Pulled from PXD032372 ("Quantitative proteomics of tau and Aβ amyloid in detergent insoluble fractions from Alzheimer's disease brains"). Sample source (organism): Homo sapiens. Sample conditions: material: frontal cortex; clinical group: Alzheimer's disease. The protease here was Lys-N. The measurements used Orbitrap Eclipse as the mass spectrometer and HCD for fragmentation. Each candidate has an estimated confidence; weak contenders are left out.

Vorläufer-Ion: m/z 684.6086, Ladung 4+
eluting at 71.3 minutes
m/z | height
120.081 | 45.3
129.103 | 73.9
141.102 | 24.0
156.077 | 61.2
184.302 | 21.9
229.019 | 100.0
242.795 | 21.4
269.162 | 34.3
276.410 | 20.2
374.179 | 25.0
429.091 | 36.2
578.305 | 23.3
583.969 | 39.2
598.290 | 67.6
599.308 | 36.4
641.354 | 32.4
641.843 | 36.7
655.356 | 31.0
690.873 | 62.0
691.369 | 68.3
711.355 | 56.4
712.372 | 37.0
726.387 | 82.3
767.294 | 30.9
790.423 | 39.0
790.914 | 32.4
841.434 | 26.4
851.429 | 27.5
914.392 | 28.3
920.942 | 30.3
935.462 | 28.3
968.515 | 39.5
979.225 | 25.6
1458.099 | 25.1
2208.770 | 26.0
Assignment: KAQIQQFHSQIAAQTSASVLAEELH [90%]
Share of listed intensity explained: 42%; Cleavages seen: 9 of 24; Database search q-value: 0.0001; Protein match: Kinectin (KTN1, Q86UP2); Order not shown by the fragments: K1-I11, T15-S16, A17-V19, A21-E23
Fragment assignments:
- imm(F), 120.08
- y1, 156.08
- y2, 269.16
- y5, 598.29
- b11++, 655.36
- b12++, 690.87
- b12++ 13C, 691.37
- y6, 711.36
- b13++, 726.39
- b14++, 790.42
- y9, 968.52